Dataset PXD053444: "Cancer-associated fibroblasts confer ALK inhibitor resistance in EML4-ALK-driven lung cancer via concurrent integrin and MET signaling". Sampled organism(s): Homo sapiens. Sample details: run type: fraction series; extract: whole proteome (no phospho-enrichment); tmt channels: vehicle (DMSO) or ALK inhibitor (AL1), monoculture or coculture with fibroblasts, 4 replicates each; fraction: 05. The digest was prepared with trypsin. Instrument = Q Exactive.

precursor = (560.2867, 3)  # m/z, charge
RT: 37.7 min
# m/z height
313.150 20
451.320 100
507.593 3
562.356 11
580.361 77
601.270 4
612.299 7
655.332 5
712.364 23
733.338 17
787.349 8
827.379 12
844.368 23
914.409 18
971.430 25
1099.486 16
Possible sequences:
#1 [Acetyl]-AAAGWRDGSGQEK[TMTpro] (very high, 99%)
Modifications: acetylation on the N-terminus and a TMTpro tag on K13
Theoretical neutral mass: 1677.8395 Da
Precursor mass error: -0.8 ppm
Matched intensity: 83%
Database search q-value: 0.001
Source protein: Ras-related protein R-Ras2 (RRAS2, P62070)
Taxon: Homo sapiens
Peak annotations: 313.150 [b4+], 451.320 [y1+], 562.356 [y2-H2O+], 580.361 [y2+], 655.332 [b6+], 712.364 [y10++], 827.379 [b8+], 914.409 [b9+], 971.430 [b10+], 1099.486 [b11+]